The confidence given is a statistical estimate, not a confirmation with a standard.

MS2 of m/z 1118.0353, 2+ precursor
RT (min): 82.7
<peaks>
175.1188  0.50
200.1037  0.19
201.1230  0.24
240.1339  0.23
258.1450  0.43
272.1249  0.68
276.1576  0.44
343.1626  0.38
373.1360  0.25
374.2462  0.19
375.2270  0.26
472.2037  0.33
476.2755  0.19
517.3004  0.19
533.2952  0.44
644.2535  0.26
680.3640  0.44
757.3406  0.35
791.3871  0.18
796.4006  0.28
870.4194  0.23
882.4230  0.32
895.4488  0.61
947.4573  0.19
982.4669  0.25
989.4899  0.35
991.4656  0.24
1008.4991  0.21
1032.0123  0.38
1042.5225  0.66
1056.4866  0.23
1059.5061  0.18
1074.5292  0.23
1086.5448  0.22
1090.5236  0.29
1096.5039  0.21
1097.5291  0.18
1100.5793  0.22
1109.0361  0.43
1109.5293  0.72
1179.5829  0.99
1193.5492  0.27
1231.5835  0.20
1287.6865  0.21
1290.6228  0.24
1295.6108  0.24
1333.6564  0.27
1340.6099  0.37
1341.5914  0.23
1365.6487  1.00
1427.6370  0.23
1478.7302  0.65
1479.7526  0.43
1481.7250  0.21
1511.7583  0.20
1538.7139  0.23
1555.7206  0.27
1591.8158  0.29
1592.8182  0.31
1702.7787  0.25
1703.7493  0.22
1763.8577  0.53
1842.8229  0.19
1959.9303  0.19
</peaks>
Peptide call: GDVAEGDLIE[Carbamidomethyl]HFSQFGTVEK
Assignment confidence: 0.90
Elemental formula: C98H147N25O35 | Calculated monoisotopic mass: 2234.0491 Da | Matched intensity: 69% | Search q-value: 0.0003 | Source protein: Heterogeneous nuclear ribonucleoprotein A0 (HNRNPA0, Q13151) | Protein positions: 107-126 | Observed mass: 2234.056 Da
Fragment ions:
276.1576: y2 +EK
375.2270: y3 +V
476.2755: y4 +T
533.2952: y5 +G
680.3640: y6 +F
895.4488: y8 +SQ
1042.5225: y9 +F
1179.5829: y10 +H
1365.6487: y11 +E[Carbamidomethyl]
1478.7302: y12 +I
1591.8158: y13 +L
796.4006: y13++
1763.8577: y15 +GD
882.4230: y15++
982.4669: y17++ +AE
1032.0123: y18++ +V
272.1249: b3 +GDV
343.1626: b4 +A
472.2037: b5 +E
644.2535: b7 +GD
757.3406: b8 +L
870.4194: b9 +I
1056.4866: b10 +E[Carbamidomethyl]
1193.5492: b11 +H
1340.6099: b12 +F
1427.6370: b13 +S
1555.7206: b14 +Q
1702.7787: b15 +F
1959.9303: b18 +GTV
258.1450: y2-H2O
791.3871: y7-NH3
1842.8229: b17-H2O
1109.0361: precursor-H2O++
1109.5293: precursor-NH3++
201.1230: TV internal
373.1360: AEGD internal
1592.8182: y13 13C

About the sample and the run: The sample under study is from Homo sapiens. Sample details: material: anti-Flag immunoprecipitate from whole-cell lysate; extract: Flag affinity pull-down, SDS-PAGE gel bands. The proteins underwent trypsin digestion. The mass spectrometer used was Q Exactive HF, with HCD as the fragmentation method.